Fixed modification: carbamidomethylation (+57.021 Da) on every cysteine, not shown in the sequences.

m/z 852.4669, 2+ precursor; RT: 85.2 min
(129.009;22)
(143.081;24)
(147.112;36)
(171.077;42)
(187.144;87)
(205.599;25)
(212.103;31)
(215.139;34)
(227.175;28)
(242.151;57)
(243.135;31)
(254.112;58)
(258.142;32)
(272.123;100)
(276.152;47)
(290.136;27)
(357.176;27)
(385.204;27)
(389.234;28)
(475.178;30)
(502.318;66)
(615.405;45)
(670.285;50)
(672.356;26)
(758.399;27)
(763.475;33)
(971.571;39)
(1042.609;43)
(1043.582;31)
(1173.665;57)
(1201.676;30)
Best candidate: TSTLQMADQILLLEK
ID confidence: almost certain
PTMs: none
Monoisotopic mass: 1702.9175 Da
Bonds covered: 9 of 14
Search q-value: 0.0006
Protein's organism: Streptococcus pneumoniae
Precursor neutral mass: 1702.919 Da
Order not fixed by the main ion series: T1-T3, L4-Q5, D8-I10
Ions assigned:
y(1) 147.112
y(2) 276.152
y(3) 389.234
y(4) 502.318
y(5) 615.405
y(8) 971.571
y(9) 1042.609
y(10) 1173.665
b(3) 290.136
y(2)-H2O 258.142
b(2)-H2O 171.077
b(3)-H2O 272.123
b(4)-H2O 385.204
int TL-CO 187.144
int TL 215.139
int IL 227.175
int LQ 242.151
int LE 243.135
int DQI 357.176

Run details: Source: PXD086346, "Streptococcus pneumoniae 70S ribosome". The sample under study is from Streptococcus pneumoniae TIGR4. Sample conditions: strain: TIGR4; material: purified 70S ribosome; genotype: wild type; extract: in-gel trypsin digest, three gel slices. The sample was digested using trypsin. Data were collected on Q Exactive HF.